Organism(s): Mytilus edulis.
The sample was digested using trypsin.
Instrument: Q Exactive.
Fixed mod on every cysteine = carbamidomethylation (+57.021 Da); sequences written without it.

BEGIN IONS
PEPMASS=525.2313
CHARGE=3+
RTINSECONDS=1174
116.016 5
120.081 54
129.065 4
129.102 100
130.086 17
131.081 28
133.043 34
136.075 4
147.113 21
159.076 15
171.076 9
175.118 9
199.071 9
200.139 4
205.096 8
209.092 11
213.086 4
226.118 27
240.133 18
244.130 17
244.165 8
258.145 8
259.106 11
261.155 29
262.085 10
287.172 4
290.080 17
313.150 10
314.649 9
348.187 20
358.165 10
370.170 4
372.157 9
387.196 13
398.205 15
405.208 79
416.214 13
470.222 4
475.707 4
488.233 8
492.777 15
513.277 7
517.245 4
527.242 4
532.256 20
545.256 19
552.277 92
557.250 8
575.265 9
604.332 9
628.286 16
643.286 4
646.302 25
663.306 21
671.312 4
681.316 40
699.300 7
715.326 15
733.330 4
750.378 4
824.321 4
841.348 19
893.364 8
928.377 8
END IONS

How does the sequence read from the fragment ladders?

Precursor (3+) at m/z 525.2313: neutral mass 1572.672 Da.

We read the y series from the C-terminus, starting from water plus a proton (19.018):
y1 147.113: +128.095 = K
y2 261.155: +114.042 = N
y3 348.187: +87.032 = S
y4 405.208: +57.021 = G
y5 552.277: +147.069 = F
y6 681.316: +129.039 = E
y7 841.348: +160.032 = C(+57.02)
y8 928.377: +87.029 = S
Taking the last y ion from MH+ leaves 645.30 = a gap, not read here

b-ion ladder, read starting at the N-terminus, from a single proton (1.007):
b2 159.076: +158.069 = a gap, perhaps A + S, or G + T
b3 287.172: +128.096 = K
b4 416.214: +129.042 = E
b5 545.256: +129.042 = E
b6 646.302: +101.046 = T
b7 733.330: +87.028 = S
b8 893.364: +160.034 = C(+57.02)

Combined: [gap 158.069]KEETSCEFGSNK. These steps give only the mass of each gap.

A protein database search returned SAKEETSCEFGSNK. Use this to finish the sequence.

SA accounts for the 158.069 gap (calc. 158.069).
Its calculated mass is 1572.673 Da, and the precursor gives 1572.672.

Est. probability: 0.99
Assigned peaks: 147.113: y1 +K, 261.155: y2 +N, 131.081: y2(2+), 348.187: y3 +S, 405.208: y4 +G, 552.277: y5 +F, 681.316: y6 +E, 841.348: y7 +C, 928.377: y8 +S, 159.076: b2 +SA, 287.172: b3 +K, 416.214: b4 +E, 545.256: b5 +E, 646.302: b6 +T, 733.330: b7 +S, 893.364: b8 +C, 129.102: y1-H2O, 130.086: y1-NH3, 244.130: y2-NH3, 387.196: y4-H2O, 663.306: y6-H2O, 824.321: y7-NH3, 699.300: y12-H2O(2+), 398.205: b4-H2O, 527.242: b5-H2O, 314.649: b6-H2O(2+), 715.326: b7-H2O, 358.165: b7-H2O(2+), 200.139: int. AK, 205.096: int. FG, 240.133: int. KE-H2O, 258.145: int. KE, 262.085: int. CE-CO, 290.080: int. CE, 488.233: int. KEET, 120.081: imm. F, 133.043: imm. C(cam)